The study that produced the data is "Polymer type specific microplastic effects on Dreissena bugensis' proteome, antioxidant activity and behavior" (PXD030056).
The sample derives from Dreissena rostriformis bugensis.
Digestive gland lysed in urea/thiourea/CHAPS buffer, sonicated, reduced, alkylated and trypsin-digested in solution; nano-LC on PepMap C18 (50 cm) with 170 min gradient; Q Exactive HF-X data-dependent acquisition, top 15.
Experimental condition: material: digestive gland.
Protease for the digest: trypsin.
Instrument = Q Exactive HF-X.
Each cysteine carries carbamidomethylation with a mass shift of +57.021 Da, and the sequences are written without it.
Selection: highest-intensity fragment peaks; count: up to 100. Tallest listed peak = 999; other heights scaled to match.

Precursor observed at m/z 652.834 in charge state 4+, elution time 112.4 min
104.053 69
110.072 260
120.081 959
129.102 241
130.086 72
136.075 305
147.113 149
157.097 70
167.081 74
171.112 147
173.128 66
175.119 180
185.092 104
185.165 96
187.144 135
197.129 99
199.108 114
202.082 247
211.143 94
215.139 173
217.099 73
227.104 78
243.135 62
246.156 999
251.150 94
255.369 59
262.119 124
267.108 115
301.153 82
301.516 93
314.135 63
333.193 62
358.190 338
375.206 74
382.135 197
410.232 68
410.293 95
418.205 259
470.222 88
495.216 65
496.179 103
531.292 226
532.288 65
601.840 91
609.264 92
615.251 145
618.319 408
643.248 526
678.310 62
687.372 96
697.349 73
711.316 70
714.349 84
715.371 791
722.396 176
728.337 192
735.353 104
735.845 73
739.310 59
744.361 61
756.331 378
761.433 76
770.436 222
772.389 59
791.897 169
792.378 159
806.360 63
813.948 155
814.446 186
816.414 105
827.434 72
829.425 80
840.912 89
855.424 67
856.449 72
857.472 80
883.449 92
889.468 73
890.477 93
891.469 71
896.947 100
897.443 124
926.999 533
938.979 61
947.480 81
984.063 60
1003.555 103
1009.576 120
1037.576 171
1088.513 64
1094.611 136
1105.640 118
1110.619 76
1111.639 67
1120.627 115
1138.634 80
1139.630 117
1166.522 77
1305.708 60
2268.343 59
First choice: FNDEHIPESPFRIPITPSIGDAR - almost certain, 99%
Mods: none; Matched intensity: 66%; Cleavages seen: 15 of 22; Source protein: Uncharacterized protein (DPMN_118122, A0A9D4JN80); Location: 3506-3528; Order taken from the database: F1-N2, D3-H5, P7-E8, F11-R12, P14-I15, G20-D21
Labelled peaks: 110.07: H immonium, 120.08: F immonium, 157.10: int(SP-CO), 167.08: int(SP-H2O), 171.11: int(IG), 175.12: y1, 185.09: int(SP), 187.14: int(IT-CO), 197.13: int(IT-H2O), 199.11: int(TP), 211.14: int(IP), 215.14: int(IT), 227.10: int(PE), 246.16: y2, 251.15: int(HI), 262.12: b2, 267.11: int(EH), 301.15: y6-NH3²⁺, 314.14: int(PES), 358.19: y7²⁺, 382.14: int(DEH), 418.21: y4, 470.22: int(PSIGD), 495.22: int(DEHI), 496.18: int(NDEH), 531.29: y5, 615.25: a5, 618.32: y6, 643.25: b5, 715.37: y7, 728.34: a6, 735.35: b12²⁺, 739.31: b6-NH3, 756.33: b6, 761.43: y14-H2O²⁺, 770.44: y14²⁺, 791.90: b13²⁺, 813.95: y15²⁺, 814.45: y15²⁺+i, 816.41: y8, 896.95: b15²⁺, 897.44: b15²⁺+i, 927.00: y17²⁺, 938.98: b16-NH3²⁺, 947.48: b16²⁺, 1139.63: y11, 1166.52: b10